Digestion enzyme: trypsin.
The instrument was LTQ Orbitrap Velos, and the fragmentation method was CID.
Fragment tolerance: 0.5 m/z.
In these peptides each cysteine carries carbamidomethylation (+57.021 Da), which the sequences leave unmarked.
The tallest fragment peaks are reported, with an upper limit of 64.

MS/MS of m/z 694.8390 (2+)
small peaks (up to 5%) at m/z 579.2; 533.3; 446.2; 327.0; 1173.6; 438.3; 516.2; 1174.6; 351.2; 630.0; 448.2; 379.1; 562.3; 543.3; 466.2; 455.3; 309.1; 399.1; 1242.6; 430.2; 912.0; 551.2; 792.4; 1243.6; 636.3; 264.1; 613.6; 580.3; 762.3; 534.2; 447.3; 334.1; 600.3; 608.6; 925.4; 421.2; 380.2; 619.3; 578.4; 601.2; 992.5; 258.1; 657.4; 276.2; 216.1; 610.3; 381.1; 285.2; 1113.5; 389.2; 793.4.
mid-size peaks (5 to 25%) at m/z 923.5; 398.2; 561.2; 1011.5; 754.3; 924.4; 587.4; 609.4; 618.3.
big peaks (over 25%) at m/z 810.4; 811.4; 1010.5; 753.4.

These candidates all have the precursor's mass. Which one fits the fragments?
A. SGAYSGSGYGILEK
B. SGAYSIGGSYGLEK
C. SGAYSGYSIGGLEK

Choose B, SGAYSIGGSYGLEK. Totals of matched b and y ions: 12 for A, 17 for B and 12 for C.

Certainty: almost certain
Ions assigned: 216.1 b_3, 276.2 y_2, 351.2 a_4, 379.1 b_4, 389.2 y_3, 438.3 a_5, 446.2 y_4, 448.2 b_5-H2O, 466.2 b_5, 551.2 a_6, 561.2 b_6-H2O, 579.2 b_6, 580.3 b_6 isotope, 587.4 y_11 2+, 609.4 y_5, 610.3 y_5 isotope, 618.3 b_7-H2O, 619.3 b_7-H2O isotope, 636.3 b_7, 753.4 y_7, 754.3 y_7 isotope, 762.3 b_9-H2O, 792.4 y_8-H2O, 810.4 y_8, 811.4 y_8 isotope, 923.5 y_9, 924.4 y_9 isotope, 992.5 y_10-H2O, 1010.5 y_10, 1011.5 y_10 isotope, 1113.5 b_12, 1173.6 y_11, 1174.6 y_11 isotope, 1242.6 b_13, 1243.6 b_13 isotope